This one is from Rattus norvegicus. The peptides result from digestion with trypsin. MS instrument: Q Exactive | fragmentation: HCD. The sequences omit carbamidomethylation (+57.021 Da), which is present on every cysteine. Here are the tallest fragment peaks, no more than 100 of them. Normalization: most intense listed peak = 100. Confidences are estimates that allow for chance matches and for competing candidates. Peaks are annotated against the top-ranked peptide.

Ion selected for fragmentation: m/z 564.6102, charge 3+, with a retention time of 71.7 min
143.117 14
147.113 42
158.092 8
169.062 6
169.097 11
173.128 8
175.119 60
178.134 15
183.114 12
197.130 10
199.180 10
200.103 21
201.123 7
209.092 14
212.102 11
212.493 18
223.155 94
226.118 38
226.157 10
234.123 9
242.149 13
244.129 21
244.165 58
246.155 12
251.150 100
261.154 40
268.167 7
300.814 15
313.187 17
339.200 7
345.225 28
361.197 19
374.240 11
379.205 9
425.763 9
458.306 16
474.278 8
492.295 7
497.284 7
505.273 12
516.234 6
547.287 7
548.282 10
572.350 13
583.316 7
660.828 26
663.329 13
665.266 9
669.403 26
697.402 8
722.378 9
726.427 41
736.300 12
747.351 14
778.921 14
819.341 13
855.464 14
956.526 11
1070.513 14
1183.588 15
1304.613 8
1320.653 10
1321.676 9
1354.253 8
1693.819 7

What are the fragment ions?
175.12: y(1)+, 246.16: y(2)+, 345.23: y(3)+, 458.31: y(4)+, 572.35: y(5)+, 669.40: y(6)+, 726.43: y(7)+, 855.46: y(8)+, 956.53: y(9)+, 244.13: b(2)+, 665.27: b(5)+, 736.30: b(6)+, 158.09: y(1)-NH3+, 505.27: y(10)-H2O++, 226.12: b(2)-H2O+, 819.34: b(7)-H2O+

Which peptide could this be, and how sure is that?
KDNCFATEGPNLVAR [0.99]

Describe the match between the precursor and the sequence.
Computed m/z 564.6105, giving -0.6 ppm error.

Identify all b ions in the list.
b2, b5 and b6.

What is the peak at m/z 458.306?
It is y(4)+ at m/z 458.306: the last 4 residues (LVAR), charge 1+.

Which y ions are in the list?
y1, y2, y3, y4, y5, y6, y7, y8 and y9.